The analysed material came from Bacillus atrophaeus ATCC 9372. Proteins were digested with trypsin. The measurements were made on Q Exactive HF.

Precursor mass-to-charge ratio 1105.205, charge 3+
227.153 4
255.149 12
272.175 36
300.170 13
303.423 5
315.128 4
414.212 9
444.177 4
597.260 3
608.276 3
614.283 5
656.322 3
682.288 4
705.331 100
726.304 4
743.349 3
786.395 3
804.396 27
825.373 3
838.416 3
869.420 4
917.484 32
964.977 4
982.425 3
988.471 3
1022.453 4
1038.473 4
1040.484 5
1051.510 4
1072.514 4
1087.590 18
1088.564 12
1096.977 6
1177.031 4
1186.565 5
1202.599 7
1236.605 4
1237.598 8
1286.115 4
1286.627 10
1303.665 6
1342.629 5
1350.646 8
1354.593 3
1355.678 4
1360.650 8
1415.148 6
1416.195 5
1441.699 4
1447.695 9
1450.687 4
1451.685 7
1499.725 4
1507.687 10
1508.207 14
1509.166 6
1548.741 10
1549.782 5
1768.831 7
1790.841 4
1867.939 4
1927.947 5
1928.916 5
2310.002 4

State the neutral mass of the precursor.
3312.593 Da [(m/z − 1.00728) × 3].

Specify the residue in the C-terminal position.
The residue is arginine (R).

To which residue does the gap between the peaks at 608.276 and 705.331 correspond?
The observed gap, 97.055, agrees with the residue mass of proline (P), 97.053.

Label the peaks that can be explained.
608.276: y6
705.331: y7 +P
804.396: y8 +V
917.484: y9 +I
1087.590: y11 +GI
1202.599: y12 +D
1303.665: y13 +T
1447.695: y15 +SG
1548.741: y16 +T
1927.947: y19 +HEL
1236.605: y24++
1286.115: y25++ +V
1350.646: y26++ +E
1450.687: y28++ +AE
300.170: b2 +WI
414.212: b3 +N
614.283: b5 +AE
743.349: b6 +E
1072.514: b9 +VTE
786.395: y8-H2O
1286.627: y13-NH3
1441.699: y28-H2O++
597.260: b5-NH3
726.304: b6-NH3
825.373: b7-NH3
272.175: a2
315.128: NAE internal

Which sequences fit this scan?
WINAEEVTESNIHELTSGTDGIIVPGGFGDR
Probability correct: 0.99